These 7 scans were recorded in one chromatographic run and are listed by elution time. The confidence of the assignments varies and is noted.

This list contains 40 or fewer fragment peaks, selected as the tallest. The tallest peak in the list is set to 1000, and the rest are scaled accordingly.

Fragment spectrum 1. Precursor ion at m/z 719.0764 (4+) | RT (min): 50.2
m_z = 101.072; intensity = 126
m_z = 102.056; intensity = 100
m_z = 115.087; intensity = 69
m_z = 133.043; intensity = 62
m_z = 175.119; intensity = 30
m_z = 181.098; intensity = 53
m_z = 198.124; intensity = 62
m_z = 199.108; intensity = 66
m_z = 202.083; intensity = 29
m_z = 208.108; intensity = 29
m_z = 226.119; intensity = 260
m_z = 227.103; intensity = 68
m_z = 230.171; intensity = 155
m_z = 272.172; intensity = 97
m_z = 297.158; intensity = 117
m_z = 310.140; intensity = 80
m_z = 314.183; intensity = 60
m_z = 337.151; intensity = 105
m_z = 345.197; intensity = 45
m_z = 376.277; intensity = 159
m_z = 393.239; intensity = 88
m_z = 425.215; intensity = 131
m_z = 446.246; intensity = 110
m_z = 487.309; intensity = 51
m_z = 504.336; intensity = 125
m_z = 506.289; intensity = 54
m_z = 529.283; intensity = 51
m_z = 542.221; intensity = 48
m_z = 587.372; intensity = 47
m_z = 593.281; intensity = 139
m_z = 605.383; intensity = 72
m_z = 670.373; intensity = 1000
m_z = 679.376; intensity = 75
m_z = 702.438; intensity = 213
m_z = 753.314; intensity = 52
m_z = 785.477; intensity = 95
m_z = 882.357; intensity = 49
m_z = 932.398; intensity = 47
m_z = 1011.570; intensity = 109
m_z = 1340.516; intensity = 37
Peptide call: (+229.16)-SEM(+15.99)C(+57.02)ENSEQPQAQPET(+79.97)PTQK(+229.16)
ID confidence: secure, 99%
Interpreted peaks: {"376.277": "y1 +K(+229.16)", "504.336": "y2 +Q", "605.383": "y3 +T", "702.438": "y4 +P", "446.246": "b2 +(+229.16)-SE", "593.281": "b3 +M(+15.99)", "753.314": "b4 +C(+57.02)", "882.357": "b5 +E", "487.309": "y2-NH3", "587.372": "y3-H2O", "785.477": "y5-H3PO4", "393.239": "y5-H3PO4²⁺", "1011.570": "y7-H3PO4", "506.289": "y7-H3PO4²⁺", "529.283": "b3-CH4SO", "932.398": "b6-CH4SO", "297.158": "internal-PQA", "425.215": "internal-QPQA", "101.072": "Imm-Q", "102.056": "Imm-E", "133.043": "Imm-C(cam)", "230.171": "whole tag"}

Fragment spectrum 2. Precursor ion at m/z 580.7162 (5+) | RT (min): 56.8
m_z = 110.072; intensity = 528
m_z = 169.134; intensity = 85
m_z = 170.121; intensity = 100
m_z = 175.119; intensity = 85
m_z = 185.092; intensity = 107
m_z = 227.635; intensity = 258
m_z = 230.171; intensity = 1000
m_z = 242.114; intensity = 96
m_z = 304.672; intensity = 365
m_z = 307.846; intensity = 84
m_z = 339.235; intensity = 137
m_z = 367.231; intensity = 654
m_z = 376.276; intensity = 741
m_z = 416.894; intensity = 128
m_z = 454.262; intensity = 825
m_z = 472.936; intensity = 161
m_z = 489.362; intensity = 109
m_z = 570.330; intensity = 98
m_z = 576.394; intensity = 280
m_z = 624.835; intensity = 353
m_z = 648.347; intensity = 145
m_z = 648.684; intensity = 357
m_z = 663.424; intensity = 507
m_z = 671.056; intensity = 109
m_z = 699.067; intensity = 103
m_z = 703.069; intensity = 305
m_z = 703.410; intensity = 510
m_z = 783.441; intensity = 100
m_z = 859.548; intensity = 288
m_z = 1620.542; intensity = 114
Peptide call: (+229.16)-HSPGS(+79.97)PSTK(+229.16)NERHSPVSSLK(+229.16)
ID confidence: uncertain, 40%
Other possibilities: (+229.16)-HSPGSPSTK(+229.16)NERHS(+79.97)PVSSLK(+229.16), uncertain, 40%; (+229.16)-HSPGSPS(+79.97)TK(+229.16)NERHSPVSSLK(+229.16), outside chance, 10%; other, outside chance, 10%
These differ only in where the modification sits.
Interpreted peaks, taking the likeliest candidate: {"376.276": "y1 +K(+229.16)", "489.362": "y2 +L", "576.394": "y3 +S", "663.424": "y4 +S", "859.548": "y6 +PV", "367.231": "b1 +(+229.16)-H", "454.262": "b2 +S", "227.635": "b2²⁺", "304.672": "b4²⁺ +PG", "339.235": "a1", "185.092": "internal-SP", "242.114": "internal-SPG", "110.072": "Imm-H", "230.171": "whole tag"}

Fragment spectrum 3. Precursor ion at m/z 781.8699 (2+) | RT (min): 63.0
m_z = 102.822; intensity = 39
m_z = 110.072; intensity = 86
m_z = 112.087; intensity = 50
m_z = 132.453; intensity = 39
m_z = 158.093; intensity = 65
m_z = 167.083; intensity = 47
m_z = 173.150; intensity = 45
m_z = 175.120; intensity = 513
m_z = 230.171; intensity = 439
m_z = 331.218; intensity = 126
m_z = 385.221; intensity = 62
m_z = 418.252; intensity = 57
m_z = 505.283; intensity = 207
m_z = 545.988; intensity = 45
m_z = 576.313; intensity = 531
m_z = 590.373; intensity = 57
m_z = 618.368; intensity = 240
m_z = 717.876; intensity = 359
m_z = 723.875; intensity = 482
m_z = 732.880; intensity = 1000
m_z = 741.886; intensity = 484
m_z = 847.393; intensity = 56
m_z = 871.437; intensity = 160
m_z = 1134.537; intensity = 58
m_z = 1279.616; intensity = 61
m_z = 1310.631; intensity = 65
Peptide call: (+229.16)-TSSLS(+79.97)SDSSNLR
ID confidence: uncertain, 50%
Other possibilities: (+229.16)-TSSLSS(+79.97)DSSNLR, uncertain, 50%
These differ only in where the modification sits.
Interpreted peaks, taking the likeliest candidate: {"175.120": "y1 +R", "576.313": "y5", "331.218": "b1 +(+229.16)-T", "418.252": "b2 +S", "505.283": "b3 +S", "618.368": "b4 +L", "158.093": "y1-NH3", "385.221": "y3-NH3", "847.393": "y8-H3PO4", "1134.537": "y11-H3PO4", "590.373": "a4", "732.880": "precursor-H3PO4²⁺", "112.087": "Imm-R-NH3", "230.171": "whole tag"}

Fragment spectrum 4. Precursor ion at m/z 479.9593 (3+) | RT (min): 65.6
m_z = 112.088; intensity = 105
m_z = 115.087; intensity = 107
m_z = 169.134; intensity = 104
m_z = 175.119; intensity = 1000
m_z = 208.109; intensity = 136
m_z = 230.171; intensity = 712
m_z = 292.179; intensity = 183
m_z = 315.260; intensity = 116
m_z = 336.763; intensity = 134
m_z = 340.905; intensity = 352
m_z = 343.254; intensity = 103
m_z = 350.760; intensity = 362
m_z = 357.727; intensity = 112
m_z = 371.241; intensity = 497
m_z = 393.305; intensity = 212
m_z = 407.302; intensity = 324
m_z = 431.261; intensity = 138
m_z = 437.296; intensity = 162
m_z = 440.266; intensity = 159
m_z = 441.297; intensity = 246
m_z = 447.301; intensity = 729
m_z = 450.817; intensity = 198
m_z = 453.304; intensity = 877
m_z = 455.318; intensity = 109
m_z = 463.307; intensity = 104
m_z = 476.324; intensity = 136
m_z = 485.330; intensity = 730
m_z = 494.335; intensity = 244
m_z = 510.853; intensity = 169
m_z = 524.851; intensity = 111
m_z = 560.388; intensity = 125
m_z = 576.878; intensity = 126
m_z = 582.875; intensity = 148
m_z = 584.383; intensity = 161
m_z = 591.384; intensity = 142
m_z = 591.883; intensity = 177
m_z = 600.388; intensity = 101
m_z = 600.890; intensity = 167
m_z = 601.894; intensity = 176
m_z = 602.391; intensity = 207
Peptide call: (+229.16)-LK(+229.16)ISS(+79.97)PVR
ID confidence: secure, 98%
Interpreted peaks: {"175.119": "y1 +R", "371.241": "y3 +PV", "343.254": "b1 +(+229.16)-L", "350.760": "b2²⁺ +K(+229.16)", "407.302": "b3²⁺ +I", "450.817": "b4²⁺ +S", "440.266": "y4-H3PO4", "485.330": "b5-H3PO4²⁺", "315.260": "a1", "447.301": "precursor-H3PO4³⁺", "112.088": "Imm-R-NH3", "230.171": "whole tag"}

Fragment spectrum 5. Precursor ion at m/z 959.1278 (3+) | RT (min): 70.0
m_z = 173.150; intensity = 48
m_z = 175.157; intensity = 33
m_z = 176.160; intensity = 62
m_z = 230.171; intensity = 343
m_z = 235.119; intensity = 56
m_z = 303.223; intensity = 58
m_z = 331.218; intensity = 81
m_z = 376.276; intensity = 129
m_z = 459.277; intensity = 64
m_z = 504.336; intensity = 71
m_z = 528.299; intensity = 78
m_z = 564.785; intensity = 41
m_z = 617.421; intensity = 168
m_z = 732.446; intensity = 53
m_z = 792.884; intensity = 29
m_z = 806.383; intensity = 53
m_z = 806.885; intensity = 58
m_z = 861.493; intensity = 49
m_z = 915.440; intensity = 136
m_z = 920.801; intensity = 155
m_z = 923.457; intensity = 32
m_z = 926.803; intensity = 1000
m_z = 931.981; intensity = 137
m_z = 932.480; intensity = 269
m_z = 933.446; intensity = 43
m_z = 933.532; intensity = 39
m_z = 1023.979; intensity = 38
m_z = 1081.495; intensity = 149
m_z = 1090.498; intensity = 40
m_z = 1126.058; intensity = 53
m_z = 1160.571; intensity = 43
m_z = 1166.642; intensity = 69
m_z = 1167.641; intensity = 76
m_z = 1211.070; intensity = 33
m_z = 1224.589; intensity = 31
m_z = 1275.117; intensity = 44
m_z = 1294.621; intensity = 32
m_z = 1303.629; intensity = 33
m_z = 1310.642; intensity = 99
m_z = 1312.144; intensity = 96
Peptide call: (+229.16)-TQS(+79.97)SGQDGRPQEEPHAEDLQK(+229.16)
ID confidence: favoured, 80%
Other possibilities: (+229.16)-TQSS(+79.97)GQDGRPQEEPHAEDLQK(+229.16), outside chance, 15%
These differ only in where the modification sits.
Interpreted peaks, taking the likeliest candidate: {"376.276": "y1 +K(+229.16)", "504.336": "y2 +Q", "617.421": "y3 +L", "732.446": "y4 +D", "861.493": "y5 +E", "1166.642": "y8 +PHA", "931.981": "y14²⁺", "331.218": "b1 +(+229.16)-T", "459.277": "b2 +Q", "528.299": "b3-H3PO4", "915.440": "b7-H3PO4", "564.785": "b9-H3PO4²⁺", "806.383": "b13-H3PO4²⁺", "303.223": "a1", "230.171": "whole tag", "806.885": "b13-H3PO4²⁺ M+1", "932.480": "y14²⁺ M+1", "1167.641": "y8 M+1"}

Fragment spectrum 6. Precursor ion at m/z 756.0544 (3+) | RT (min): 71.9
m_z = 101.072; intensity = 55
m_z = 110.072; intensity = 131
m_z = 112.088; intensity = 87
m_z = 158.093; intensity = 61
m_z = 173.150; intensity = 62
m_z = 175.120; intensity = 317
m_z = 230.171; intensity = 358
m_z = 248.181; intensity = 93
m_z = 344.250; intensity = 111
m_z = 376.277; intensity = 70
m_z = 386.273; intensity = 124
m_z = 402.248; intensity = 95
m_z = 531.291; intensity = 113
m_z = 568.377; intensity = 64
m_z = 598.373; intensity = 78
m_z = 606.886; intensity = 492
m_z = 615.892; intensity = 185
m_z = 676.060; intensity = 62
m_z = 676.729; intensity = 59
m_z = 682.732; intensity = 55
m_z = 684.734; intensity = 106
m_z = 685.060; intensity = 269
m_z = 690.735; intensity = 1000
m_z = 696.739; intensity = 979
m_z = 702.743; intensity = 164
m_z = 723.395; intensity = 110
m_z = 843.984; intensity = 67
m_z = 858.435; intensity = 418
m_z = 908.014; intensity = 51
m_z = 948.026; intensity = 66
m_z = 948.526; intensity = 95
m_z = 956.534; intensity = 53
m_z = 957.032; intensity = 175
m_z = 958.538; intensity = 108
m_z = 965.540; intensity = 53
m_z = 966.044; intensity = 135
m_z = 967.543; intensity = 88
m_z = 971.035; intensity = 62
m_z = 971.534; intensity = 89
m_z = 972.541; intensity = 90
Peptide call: (+229.16)-RIS(+79.97)FK(+229.16)GT(+79.97)PTEEQVR
ID confidence: favoured, 80%
Other possibilities: (+229.16)-RIS(+79.97)FK(+229.16)GTPT(+79.97)EEQVR, outside chance, 5%; other, outside chance, 15%
These differ only in where the modification sits.
Interpreted peaks, taking the likeliest candidate: {"175.120": "y1 +R", "402.248": "y3 +QV", "531.291": "y4 +E", "858.435": "y7 +PTE", "386.273": "b1 +(+229.16)-R", "158.093": "y1-NH3", "568.377": "b3-H3PO4", "723.395": "precursor-H3PO4³⁺", "101.072": "Imm-Q", "112.088": "Imm-R-NH3", "230.171": "whole tag"}

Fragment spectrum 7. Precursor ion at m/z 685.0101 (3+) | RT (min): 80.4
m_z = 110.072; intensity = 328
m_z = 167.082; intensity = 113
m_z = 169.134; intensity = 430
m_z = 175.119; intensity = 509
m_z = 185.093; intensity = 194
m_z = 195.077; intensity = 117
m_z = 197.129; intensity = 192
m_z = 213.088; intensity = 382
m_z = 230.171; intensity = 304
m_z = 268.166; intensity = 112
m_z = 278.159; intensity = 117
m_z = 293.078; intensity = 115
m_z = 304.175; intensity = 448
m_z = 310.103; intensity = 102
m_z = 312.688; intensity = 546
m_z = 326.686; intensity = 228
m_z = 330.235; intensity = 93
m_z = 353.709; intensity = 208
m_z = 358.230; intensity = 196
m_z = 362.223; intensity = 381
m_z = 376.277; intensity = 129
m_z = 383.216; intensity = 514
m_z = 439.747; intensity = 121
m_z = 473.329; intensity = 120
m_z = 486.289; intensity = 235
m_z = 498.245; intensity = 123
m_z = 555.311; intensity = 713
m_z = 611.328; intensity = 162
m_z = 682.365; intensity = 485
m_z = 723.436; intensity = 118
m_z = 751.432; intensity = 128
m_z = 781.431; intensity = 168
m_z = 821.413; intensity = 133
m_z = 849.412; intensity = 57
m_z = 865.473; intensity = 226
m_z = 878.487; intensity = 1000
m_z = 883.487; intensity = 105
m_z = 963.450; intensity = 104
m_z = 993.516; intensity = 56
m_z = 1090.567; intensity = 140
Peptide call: (+229.16)-QQS(+79.97)PVNPDPVALDAHR
ID confidence: secure, 99%
Interpreted peaks: {"175.119": "y1 +R", "383.216": "y3 +AH", "498.245": "y4 +D", "611.328": "y5 +L", "682.365": "y6 +A", "781.431": "y7 +V", "878.487": "y8 +P", "439.747": "y8²⁺", "993.516": "y9 +D", "1090.567": "y10 +P", "358.230": "b1 +(+229.16)-Q", "486.289": "b2 +Q", "849.412": "b5 +S(+79.97)PV", "963.450": "b6 +N", "555.311": "b3-H3PO4", "751.432": "b5-H3PO4", "865.473": "b6-H3PO4", "330.235": "a1", "821.413": "a5", "169.134": "internal-PV-CO", "185.093": "internal-PD-CO", "197.129": "internal-PV", "213.088": "internal-PD", "268.166": "internal-PVA", "110.072": "Imm-H", "230.171": "whole tag"}

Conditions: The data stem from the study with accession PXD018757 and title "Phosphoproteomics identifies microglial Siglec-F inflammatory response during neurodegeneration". The analysed material came from Mus musculus. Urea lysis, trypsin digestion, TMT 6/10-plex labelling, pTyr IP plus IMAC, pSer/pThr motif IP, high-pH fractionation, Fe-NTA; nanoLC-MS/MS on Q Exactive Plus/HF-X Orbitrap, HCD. Recorded for this sample: method: TMT labelled, phosphopeptide enrichment, LC-MS/MS. Protein digestion was performed with trypsin. Fragmentation by HCD.